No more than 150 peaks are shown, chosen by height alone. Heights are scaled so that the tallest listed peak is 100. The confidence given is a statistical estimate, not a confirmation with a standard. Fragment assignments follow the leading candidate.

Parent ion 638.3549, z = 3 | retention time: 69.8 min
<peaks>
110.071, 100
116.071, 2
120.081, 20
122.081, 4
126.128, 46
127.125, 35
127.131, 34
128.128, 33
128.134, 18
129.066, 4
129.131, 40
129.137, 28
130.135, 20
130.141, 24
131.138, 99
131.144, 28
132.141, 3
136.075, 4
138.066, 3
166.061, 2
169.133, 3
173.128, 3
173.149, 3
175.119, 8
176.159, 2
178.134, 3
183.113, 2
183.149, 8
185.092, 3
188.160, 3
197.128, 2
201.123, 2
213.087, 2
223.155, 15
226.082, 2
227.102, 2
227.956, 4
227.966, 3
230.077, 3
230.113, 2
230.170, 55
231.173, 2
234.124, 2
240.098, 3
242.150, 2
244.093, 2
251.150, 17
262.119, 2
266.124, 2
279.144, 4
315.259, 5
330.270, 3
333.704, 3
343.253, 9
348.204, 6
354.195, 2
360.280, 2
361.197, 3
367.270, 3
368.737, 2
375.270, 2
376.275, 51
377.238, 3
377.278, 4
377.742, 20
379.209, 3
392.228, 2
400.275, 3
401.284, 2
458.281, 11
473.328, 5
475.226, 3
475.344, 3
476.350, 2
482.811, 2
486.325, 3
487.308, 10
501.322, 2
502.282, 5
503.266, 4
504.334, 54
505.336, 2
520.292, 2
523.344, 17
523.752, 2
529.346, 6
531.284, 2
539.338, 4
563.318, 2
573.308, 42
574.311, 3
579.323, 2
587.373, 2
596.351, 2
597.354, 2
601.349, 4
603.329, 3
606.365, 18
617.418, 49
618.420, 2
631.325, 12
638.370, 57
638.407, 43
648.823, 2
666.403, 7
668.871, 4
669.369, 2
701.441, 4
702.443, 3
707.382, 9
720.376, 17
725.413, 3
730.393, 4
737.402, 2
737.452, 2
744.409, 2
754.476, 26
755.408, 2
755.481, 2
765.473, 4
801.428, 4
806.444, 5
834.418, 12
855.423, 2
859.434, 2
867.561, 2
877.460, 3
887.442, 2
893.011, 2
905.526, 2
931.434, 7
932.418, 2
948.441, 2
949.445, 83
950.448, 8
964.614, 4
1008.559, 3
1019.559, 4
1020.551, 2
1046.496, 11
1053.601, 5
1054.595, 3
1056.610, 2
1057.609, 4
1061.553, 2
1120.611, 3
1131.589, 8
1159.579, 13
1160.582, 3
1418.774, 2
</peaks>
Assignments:
ion	m/z
y1 +K(tmt)	376.28
y2 +Q	504.33
y3 +L	617.42
y4 +H	754.48
y4++	377.74
y5 +I	867.56
y6 +P	964.61
y6++	482.81
b1 +(tmt)-L	343.25
b2 +D	458.28
b3 +D	573.31
b4 +F	720.38
b5 +N	834.42
b6 +D	949.45
b7 +P	1046.50
b8 +I	1159.58
b9++ +H	648.82
y2-H2O	486.33
y2-NH3	487.31
y4-NH3	737.45
b6-H2O	931.43
b6-NH3	932.42
a1	315.26
a8	1131.59
int(DP-CO)	185.09
int(DP)	213.09
int(IH-CO)	223.16
int(ND)	230.08
int(FN-CO)	234.12
int(LQ)	242.15
int(IH)	251.15
int(FN)	262.12
int(PIH)	348.20
int(HLQ)	379.21
H immonium	110.07
F immonium	120.08
intact tag	230.17
reporter ion	126.13
reporter ion	127.13
reporter ion	127.13
reporter ion	128.13
reporter ion	128.13
reporter ion	129.13
reporter ion	129.14
reporter ion	130.14
reporter ion	130.14
reporter ion	131.14
reporter ion	131.14
reporter ion isotope	132.14
intact tag isotope	231.17
y1 isotope	377.28
y2 isotope	505.34
b3 isotope	574.31
y3 isotope	618.42
y4 isotope	755.48
b6 isotope	950.45
b8 isotope	1160.58
Sequence: (tmt)-LDDFNDPIHLQK(tmt) (very high)
Chemical formula: C81[13C]8H139N19[15N]2O25 | Calculated mass: 1912.0460 Da | Stretches of unproven order: none

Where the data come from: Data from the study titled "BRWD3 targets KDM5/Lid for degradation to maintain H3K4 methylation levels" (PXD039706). Sampled organism(s): Drosophila melanogaster. Sample conditions: material: embryos; time: 18-24 h after egg laying; extract: anti-HA immunoprecipitation; mixed conditions: BRWD3-HA IP and Oregon-R control IP, 3 replicates each. Proteolytic enzyme: trypsin. These are HCD spectra acquired on Orbitrap Fusion.